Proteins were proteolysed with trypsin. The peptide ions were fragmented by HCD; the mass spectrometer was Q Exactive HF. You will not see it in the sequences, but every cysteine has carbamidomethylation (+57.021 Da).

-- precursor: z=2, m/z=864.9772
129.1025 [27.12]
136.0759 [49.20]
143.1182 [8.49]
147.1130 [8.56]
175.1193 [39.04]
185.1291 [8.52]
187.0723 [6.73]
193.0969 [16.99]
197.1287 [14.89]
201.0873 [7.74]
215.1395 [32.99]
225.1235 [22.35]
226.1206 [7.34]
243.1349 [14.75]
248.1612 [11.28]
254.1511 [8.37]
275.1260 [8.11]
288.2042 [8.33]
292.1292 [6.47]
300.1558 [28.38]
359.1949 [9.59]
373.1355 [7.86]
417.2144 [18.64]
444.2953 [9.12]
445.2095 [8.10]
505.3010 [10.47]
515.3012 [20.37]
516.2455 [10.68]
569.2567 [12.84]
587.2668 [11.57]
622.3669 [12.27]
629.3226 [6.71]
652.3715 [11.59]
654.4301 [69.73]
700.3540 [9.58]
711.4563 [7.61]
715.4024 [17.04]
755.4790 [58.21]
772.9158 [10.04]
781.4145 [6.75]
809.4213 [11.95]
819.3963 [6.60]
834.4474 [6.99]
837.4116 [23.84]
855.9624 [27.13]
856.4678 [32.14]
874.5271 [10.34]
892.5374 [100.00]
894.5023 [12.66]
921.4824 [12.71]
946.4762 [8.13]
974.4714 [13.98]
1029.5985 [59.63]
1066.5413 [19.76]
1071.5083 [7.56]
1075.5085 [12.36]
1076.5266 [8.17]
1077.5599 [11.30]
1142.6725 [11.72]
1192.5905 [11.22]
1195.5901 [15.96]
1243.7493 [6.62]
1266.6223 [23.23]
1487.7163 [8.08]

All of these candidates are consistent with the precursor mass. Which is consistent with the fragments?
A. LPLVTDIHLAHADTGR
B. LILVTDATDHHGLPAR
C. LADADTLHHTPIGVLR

Pick C, LADADTLHHTPIGVLR. b and y ions matched: 1 for A, 1 for B and 19 for C.

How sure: 99%
Explained peaks: 892.5374 y8, 654.4301 y6, 1029.5985 y9, 755.4790 y7, 175.1193 y1, 215.1395 TL internal, 856.4678 precursor-NH3++, 300.1558 b3, 855.9624 precursor-H2O++, 837.4116 b8, 515.3012 y9++, 715.4024 y13++, 197.1287 TL-H2O internal, 974.4714 b9, 569.2567 b6-H2O, 1075.5085 b10, 622.3669 y11++, 809.4213 a8, 1142.6725 y10, 587.2668 b6, 874.5271 y8-H2O, 772.9158 y14++, 700.3540 b7, 444.2953 y4, 185.1291 b2, 288.2042 y2, 946.4762 a9, 275.1260 HH internal, 373.1355 ADAD internal, 187.0723 AD internal, 819.3963 b8-H2O
Further peaks fit a co-eluting peptide: ELGYAEGDIEFKETK, charge 2, m/z 864.92; its peaks: 147.1130 y1, 243.1349 b2, 248.1612 y2, 505.3010 y4, 652.3715 y5, 781.4145 y6, 1066.5413 y9, 1195.5901 y10, 1266.6223 y11